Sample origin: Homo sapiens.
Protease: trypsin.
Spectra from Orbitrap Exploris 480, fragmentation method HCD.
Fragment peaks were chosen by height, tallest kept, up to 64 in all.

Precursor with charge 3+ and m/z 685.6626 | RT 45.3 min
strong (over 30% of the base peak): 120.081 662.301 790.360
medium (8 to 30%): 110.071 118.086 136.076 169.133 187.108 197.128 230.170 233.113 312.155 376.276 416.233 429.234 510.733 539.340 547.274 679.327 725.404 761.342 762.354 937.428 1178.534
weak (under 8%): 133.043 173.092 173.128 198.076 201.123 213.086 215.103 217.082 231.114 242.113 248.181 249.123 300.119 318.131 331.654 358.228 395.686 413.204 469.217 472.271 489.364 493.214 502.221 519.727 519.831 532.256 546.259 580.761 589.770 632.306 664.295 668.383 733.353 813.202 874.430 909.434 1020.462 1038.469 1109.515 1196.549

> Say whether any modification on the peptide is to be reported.
Yes. On the peptide: a TMT 6/10/11-plex tag on the N-terminus.

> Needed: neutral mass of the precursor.
Result 2053.966 Da; calc: (m/z − 1.00728) × 3.

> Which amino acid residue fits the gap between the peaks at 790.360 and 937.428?
Gap: 147.068 | Match: phenylalanine (F) | Residue mass: 147.068

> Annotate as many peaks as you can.
ion	m/z
y1	118.086
y2	233.113
y4	429.234
b2	416.233
b3	547.274
b4	662.301
b5	790.360
b6	937.428
b7	1038.469
b8	1109.515
b9	1196.549
y2-H2O	215.103
b7-H2O	1020.462
b9-H2O	1178.534
a6	909.434
internal PV-CO	169.133
internal TA	173.092
internal SI-CO	173.128
internal PV	197.128
internal SI	201.123
internal SE	217.082
internal FT-H2O	231.114
internal FT	249.123
internal SET-H2O	300.119
internal PVD	312.155
internal SET	318.131
internal TPVD	413.204
F immonium	120.081
cleaved tag	230.170

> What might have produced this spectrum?
[TMT6plex]-ADMDQFTASISETPVDV [99%]